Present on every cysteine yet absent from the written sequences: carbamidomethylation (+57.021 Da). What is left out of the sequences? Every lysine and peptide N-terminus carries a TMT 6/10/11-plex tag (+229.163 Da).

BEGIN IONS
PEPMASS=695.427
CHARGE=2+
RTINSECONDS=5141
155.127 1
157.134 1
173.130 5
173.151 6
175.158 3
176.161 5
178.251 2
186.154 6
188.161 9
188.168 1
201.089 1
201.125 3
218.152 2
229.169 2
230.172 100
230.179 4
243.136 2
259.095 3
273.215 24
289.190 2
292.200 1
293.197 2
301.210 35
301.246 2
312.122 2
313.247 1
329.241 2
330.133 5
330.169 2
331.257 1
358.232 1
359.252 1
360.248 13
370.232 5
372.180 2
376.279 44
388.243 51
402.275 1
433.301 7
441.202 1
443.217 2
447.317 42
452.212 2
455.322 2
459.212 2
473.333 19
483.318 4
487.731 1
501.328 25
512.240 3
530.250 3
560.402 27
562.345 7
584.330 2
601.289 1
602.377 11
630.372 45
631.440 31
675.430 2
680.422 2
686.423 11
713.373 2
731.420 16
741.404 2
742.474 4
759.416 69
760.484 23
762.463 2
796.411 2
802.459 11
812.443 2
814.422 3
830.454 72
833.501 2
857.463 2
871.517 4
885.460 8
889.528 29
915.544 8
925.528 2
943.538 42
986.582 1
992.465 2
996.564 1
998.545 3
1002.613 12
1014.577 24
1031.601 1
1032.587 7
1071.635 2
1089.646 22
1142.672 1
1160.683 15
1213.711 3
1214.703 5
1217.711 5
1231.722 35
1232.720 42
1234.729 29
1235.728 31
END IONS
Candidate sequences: {"ASIEEALAK": 0.99}
Mods: only the fixed ones
Formula: C56[13C]8H110N12[15N]2O19
Monoisotopic mass: 1388.8281 Da
Explained intensity: 75%
Bond coverage: 8 of 8
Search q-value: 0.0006
Organism: Desulfitobacterium hafniense
Order not shown by the fragments: none
Peaks accounted for: 173.130 (int. SI-CO) | 201.089 (int. EA) | 201.125 (int. SI) | 230.172 (cleaved tag) | 243.136 (int. IE) | 259.095 (int. EE) | 273.215 (a1) | 301.210 (b1) | 312.122 (int. EEA-H2O) | 330.133 (int. EEA) | 330.169 (int. SIE) | 359.252 (y1-NH3) | 360.248 (a2) | 370.232 (b2-H2O) | 372.180 (int. IEE) | 376.279 (y1) | 388.243 (b2) | 443.217 (int. IEEA) | 447.317 (y2) | 459.212 (int. SIEE) | 473.333 (a3) | 483.318 (b3-H2O) | 501.328 (b3) | 560.402 (y3) | 602.377 (a4) | 630.372 (b4) | 631.440 (y4) | 686.423 (precursor-H2O(2+)) | 731.420 (a5) | 741.404 (b5-H2O) | 742.474 (y5-H2O) | 759.416 (b5) | 760.484 (y5) | 802.459 (a6) | 812.443 (b6-H2O) | 830.454 (b6) | 871.517 (y6-H2O) | 889.528 (y6) | 915.544 (a7) | 925.528 (b7-H2O) | 943.538 (b7) | 986.582 (a8) | 996.564 (b8-H2O) | 1002.613 (y7) | 1014.577 (b8) | 1071.635 (y8-H2O) | 1089.646 (y8)

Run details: Sampled organism(s): Desulfitobacterium hafniense DCB-2. Cell pellets sonicated, SDS-solubilised, FASP digestion with Lys-C/trypsin, TMT10plex labelling, pooled, OFF-Gel fractionation into 12 fractions; nano RP C18 LC on Orbitrap Fusion Lumos, top-speed DDA with HCD. Sample details: strain: DCB-2; material: cells; extract: OFF-Gel peptide fraction; fraction: 01. Enzyme: trypsin. Note that the data were acquired on Orbitrap Fusion Lumos with HCD fragmentation.